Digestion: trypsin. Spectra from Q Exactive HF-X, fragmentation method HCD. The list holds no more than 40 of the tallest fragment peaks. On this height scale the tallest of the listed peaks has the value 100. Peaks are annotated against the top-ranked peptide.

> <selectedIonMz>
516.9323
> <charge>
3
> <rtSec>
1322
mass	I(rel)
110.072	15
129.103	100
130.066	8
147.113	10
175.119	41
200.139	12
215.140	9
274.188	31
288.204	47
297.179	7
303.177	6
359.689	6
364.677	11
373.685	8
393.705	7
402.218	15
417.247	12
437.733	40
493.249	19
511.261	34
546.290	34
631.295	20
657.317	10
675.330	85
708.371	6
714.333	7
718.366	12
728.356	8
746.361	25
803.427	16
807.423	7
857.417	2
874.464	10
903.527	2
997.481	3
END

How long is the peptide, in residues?
A total of 13 residues.

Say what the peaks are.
{"675.330": "b6", "288.204": "y2", "175.119": "y1", "437.733": "b8++", "546.290": "y4", "511.261": "parent-NH3+++", "746.361": "b7", "631.295": "b11++", "493.249": "b9-H2O++", "803.427": "y6", "402.218": "y6++", "417.247": "y3", "718.366": "a7", "200.139": "KA internal", "364.677": "b7-H2O++", "657.317": "b6-H2O", "874.464": "b8", "373.685": "b7++", "728.356": "b7-H2O", "393.705": "y6-NH3++"}

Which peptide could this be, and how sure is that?
GSMRDKAKEEELR [0.99]

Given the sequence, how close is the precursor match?
Against the calculated m/z of 516.9315, the error is +1.6 ppm.

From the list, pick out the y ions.
y1, y2, y3, y4 and y6.